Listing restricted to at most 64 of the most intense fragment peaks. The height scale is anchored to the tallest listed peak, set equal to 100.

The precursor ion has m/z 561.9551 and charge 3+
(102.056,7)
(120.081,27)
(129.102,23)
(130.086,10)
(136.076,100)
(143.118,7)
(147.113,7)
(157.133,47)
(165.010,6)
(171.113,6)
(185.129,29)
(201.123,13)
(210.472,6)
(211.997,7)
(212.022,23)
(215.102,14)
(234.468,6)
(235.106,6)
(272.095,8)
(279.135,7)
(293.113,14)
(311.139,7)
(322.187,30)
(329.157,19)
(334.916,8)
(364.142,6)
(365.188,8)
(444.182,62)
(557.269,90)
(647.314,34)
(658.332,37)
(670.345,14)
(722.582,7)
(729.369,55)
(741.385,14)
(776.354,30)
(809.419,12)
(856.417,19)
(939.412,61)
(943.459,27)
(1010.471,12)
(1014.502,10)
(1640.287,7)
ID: RMLQEAVDALIDN[Ammonia-loss]GR (medium)
Explained peaks:
m/z 557.269: y5
m/z 444.182: y4
m/z 729.369: b6
m/z 658.332: b5
m/z 943.459: b8
m/z 329.157: y3
m/z 856.417: y8
m/z 741.385: y7
m/z 670.345: y6
m/z 201.123: b3++
m/z 1014.502: b9
m/z 365.188: b6++
m/z 102.056: imm. E
m/z 279.135: y5++

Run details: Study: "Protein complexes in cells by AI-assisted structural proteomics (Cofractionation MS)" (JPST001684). The sample under study is from Bacillus subtilis subsp. subtilis str. 168. Sample conditions: strain: 168. The proteins underwent trypsin digestion. Tandem mass spectra were obtained on Q Exactive.